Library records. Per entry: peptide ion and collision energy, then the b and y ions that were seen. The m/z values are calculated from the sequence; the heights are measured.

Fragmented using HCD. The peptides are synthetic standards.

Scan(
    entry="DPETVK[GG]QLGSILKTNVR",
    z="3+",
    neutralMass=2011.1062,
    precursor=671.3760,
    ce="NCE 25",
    m_z=[175.119, 213.087, 342.130, 443.177, 465.790, 489.278, 494.301, 542.246, 550.843, 614.872, 617.373, 641.836, 730.457, 735.941, 784.384, 785.475, 835.999, 900.521],
    I=[10, 15, 20, 17, 7, 10, 17, 7, 12, 32, 20, 5, 17, 66, 10, 49, 100, 39],
    annotation=["y1", "b2", "b3", "b4", "y8(2+)", "y4", "y9(2+)", "b5", "y10(2+)", "y11(2+)", "y5", "b11(2+)", "y6", "y12(2+)", "b6", "y13(2+)", "y14(2+)", "y15(2+)"]
)

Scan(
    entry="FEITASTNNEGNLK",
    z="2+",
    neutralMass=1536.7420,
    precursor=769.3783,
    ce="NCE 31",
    m_z=[147.113, 260.197, 277.118, 374.240, 390.202, 431.261, 491.250, 560.304, 574.781, 674.347, 788.390, 889.437, 976.469, 1047.506, 1148.554, 1261.638],
    I=[10, 4, 100, 3, 11, 12, 6, 5, 2, 8, 14, 19, 54, 40, 55, 14],
    annotation=["y1", "y2", "b2", "y3", "b3", "y4", "b4", "y5", "y11(2+)", "y6", "y7", "y8", "y9", "y10", "y11", "y12"]
)

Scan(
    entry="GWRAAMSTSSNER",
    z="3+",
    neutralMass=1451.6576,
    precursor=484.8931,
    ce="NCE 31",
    m_z=[175.119, 236.127, 244.108, 253.122, 271.645, 296.638, 304.162, 337.166, 347.162, 380.682, 400.209, 418.204, 471.246, 505.237, 542.283, 592.269, 605.286, 673.324, 693.316, 760.356, 780.348, 861.404, 911.389],
    I=[15, 1, 2, 2, 6, 4, 6, 3, 4, 3, 6, 20, 7, 61, 49, 100, 5, 38, 32, 19, 29, 5, 2],
    annotation=["y1", "b4(2+)", "b2", "y4(2+)", "b5(2+)", "y5(2+)", "y2", "b6(2+)", "y6(2+)", "b7(2+)", "b3", "y3", "b4", "y4", "b5", "y5", "y11(2+)", "b6", "y6", "b7", "y7", "b8", "y8"]
)

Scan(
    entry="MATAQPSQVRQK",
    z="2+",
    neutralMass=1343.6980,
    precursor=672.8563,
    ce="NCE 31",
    m_z=[203.085, 304.133, 375.170, 431.272, 503.228, 530.341, 571.817, 745.432, 842.484, 970.543, 1041.580, 1142.628],
    I=[8, 13, 8, 6, 8, 6, 12, 4, 100, 14, 9, 5],
    annotation=["b2", "b3", "b4", "y3", "b5", "y4", "y10(2+)", "y6", "y7", "y8", "y9", "y10"]
)

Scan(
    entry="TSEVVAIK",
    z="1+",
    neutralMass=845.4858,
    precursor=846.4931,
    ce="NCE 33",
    m_z=[147.113, 189.087, 260.197, 318.130, 331.234, 417.198, 430.302, 516.266, 529.371, 587.304, 658.413, 700.388, 745.445],
    I=[22, 13, 25, 85, 57, 100, 39, 37, 12, 49, 4, 6, 3],
    annotation=["y1", "b2", "y2", "b3", "y3", "b4", "y4", "b5", "y5", "b6", "y6", "b7", "y7"]
)

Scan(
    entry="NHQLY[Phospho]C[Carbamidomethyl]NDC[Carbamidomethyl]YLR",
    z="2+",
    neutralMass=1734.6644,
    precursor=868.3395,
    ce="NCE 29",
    m_z=[175.119, 252.109, 380.168, 493.252, 611.297, 726.324, 736.281, 811.318, 840.367, 1000.398, 1125.382, 1243.427, 1356.511, 1484.570],
    I=[16, 100, 38, 15, 38, 5, 5, 45, 4, 26, 7, 47, 76, 6],
    annotation=["y1", "b2", "b3", "b4", "y4", "y5", "b5", "y11(2+)", "y6", "y7", "b8", "y8", "y9", "y10"]
)

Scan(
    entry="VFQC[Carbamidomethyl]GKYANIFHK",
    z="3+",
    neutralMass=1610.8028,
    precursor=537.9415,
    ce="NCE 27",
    m_z=[147.113, 247.144, 284.172, 375.203, 431.240, 446.737, 477.729, 539.296, 544.324, 619.311, 658.367, 683.340, 720.350, 729.404, 733.356, 756.874, 883.413, 892.468, 954.450, 1077.584, 1237.615],
    I=[7, 21, 7, 5, 7, 2, 2, 10, 3, 46, 8, 64, 7, 6, 2, 100, 2, 7, 3, 3, 3],
    annotation=["y1", "b2", "y2", "b3", "y3", "y7(2+)", "b8(2+)", "y9(2+)", "y4", "y10(2+)", "y5", "y11(2+)", "b6", "y6", "b12(2+)", "y12(2+)", "b7", "y7", "b8", "y9", "y10"]
)

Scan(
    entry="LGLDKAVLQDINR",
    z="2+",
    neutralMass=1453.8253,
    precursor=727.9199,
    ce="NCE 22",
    m_z=[175.119, 289.162, 399.224, 402.246, 517.273, 527.319, 528.812, 586.325, 598.356, 642.867, 645.331, 671.378, 697.424, 758.416, 810.508, 857.484, 928.521, 938.567, 1053.594, 1056.616, 1166.678, 1171.643, 1280.721],
    I=[6, 12, 44, 54, 32, 44, 46, 39, 58, 28, 50, 21, 72, 92, 37, 83, 100, 20, 41, 26, 6, 5, 5],
    annotation=["y1", "y2", "b4", "y3", "y4", "b5", "y9(2+)", "y10(2+)", "b6", "y11(2+)", "y5", "y12(2+)", "b7", "y6", "b8", "y7", "y8", "b9", "b10", "y9", "b11", "y10", "b12"]
)

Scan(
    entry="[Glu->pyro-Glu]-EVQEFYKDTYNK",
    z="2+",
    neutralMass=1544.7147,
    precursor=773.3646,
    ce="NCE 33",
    m_z=[147.113, 211.108, 261.156, 339.166, 424.219, 466.230, 468.209, 525.267, 539.764, 604.285, 615.277, 640.294, 668.314, 768.389, 778.341, 931.452, 1021.463, 1078.520, 1122.510, 1207.563, 1285.573],
    I=[22, 22, 42, 100, 12, 3, 79, 23, 7, 4, 21, 27, 3, 29, 3, 40, 22, 33, 11, 18, 2],
    annotation=["y1", "b2", "y2", "b3", "y3", "y7(2+)", "b4", "y4", "y8(2+)", "y9(2+)", "b5", "y5", "y10(2+)", "y6", "b6", "y7", "b8", "y8", "b9", "y9", "b10"]
)

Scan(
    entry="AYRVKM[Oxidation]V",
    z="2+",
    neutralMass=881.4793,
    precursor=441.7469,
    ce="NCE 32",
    m_z=[118.086, 235.108, 265.122, 309.690, 383.207, 391.209, 393.217, 406.228, 490.277, 492.285, 618.372, 648.386, 765.408, 811.449],
    I=[6, 4, 14, 5, 23, 19, 2, 4, 8, 2, 100, 7, 3, 4],
    annotation=["y1", "b2", "y2", "b5(2+)", "b6(2+)", "b3", "y3", "y6(2+)", "b4", "y4", "b5", "y5", "b6", "y6"]
)

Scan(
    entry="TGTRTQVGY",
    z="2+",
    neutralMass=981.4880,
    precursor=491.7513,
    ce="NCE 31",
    m_z=[159.076, 182.081, 239.103, 323.169, 338.171, 372.704, 401.214, 416.225, 517.273, 645.331, 723.378, 744.400, 801.421, 824.426, 881.448],
    I=[10, 92, 100, 16, 8, 5, 4, 7, 5, 69, 4, 66, 53, 11, 9],
    annotation=["b2", "y1", "y2", "b6(2+)", "y3", "b7(2+)", "b8(2+)", "b4", "b5", "b6", "y6", "b7", "b8", "y7", "y8"]
)

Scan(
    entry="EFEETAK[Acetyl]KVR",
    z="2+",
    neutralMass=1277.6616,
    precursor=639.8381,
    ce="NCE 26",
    m_z=[175.119, 274.187, 277.118, 372.740, 402.282, 406.161, 437.261, 501.783, 572.388, 575.317, 643.425, 744.473, 873.515, 1002.558, 1104.557],
    I=[30, 21, 41, 15, 27, 8, 30, 100, 42, 62, 57, 81, 81, 86, 16],
    annotation=["y1", "y2", "b2", "y6(2+)", "y3", "b3", "y7(2+)", "y8(2+)", "y4", "y9(2+)", "y5", "y6", "y7", "y8", "b9"]
)

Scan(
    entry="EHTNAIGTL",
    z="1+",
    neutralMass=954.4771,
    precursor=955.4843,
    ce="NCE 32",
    m_z=[267.109, 368.156, 482.199, 553.237, 666.321, 723.342, 824.390],
    I=[92, 27, 30, 100, 29, 11, 8],
    annotation=["b2", "b3", "b4", "b5", "b6", "b7", "b8"]
)